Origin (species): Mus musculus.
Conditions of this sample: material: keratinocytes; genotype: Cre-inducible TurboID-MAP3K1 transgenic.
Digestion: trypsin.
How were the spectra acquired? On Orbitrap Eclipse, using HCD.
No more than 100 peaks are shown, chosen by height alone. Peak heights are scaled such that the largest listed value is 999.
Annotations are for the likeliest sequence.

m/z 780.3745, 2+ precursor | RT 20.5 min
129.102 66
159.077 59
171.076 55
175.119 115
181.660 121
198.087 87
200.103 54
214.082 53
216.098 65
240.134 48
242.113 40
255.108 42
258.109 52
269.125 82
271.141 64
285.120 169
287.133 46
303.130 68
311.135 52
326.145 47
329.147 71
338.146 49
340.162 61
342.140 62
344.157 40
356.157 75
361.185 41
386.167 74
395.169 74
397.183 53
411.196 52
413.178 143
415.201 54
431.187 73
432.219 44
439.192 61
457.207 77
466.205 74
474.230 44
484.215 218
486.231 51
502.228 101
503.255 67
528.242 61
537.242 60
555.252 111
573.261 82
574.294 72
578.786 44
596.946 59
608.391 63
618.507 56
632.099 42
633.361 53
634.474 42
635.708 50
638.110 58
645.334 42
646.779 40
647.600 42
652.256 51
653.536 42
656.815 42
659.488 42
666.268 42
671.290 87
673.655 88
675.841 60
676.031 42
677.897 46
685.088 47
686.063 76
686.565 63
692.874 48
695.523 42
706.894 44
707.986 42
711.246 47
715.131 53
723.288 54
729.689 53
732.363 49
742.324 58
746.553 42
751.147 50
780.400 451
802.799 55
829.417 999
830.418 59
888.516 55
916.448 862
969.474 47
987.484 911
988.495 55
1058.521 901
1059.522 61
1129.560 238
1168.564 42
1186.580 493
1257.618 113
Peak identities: y1 at 175.119, y3 at 361.185, y4 at 432.219, y5 at 503.255, y6 at 574.294, y7 at 645.334, y8 at 732.363, y9 at 829.417, y10 at 916.448, y11 at 987.484, y12 at 1058.521, y13 at 1129.560, y14 at 1186.580, y15 at 1257.618, b2 at 159.077, b3 at 216.098, b4 at 303.130, b6 at 431.187, b7 at 502.228, b8 at 573.261, y2-NH3 at 287.133, y3-NH3 at 344.157, y5-NH3 at 486.231, y11-H2O at 969.474, y14-H2O at 1168.564, b3-H2O at 198.087, b4-H2O at 285.120, b5-H2O at 356.157, b6-H2O at 413.178, b7-H2O at 484.215, b8-H2O at 555.252, a7 at 474.230, internal-AGA at 200.103, internal-AGE at 258.109, internal-AGAA at 271.141, internal-AAGE at 329.147, y9 M+1 at 830.418, y11 M+1 at 988.495, y12 M+1 at 1059.522
Hits:
1. ASGSAGAAASPSAAAAGER | 99%
Mods: none
Monoisotopic mass: 1558.7336 Da
Explained intensity: 65%
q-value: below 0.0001
Species: Mus musculus
Neutral mass: 1558.734 Da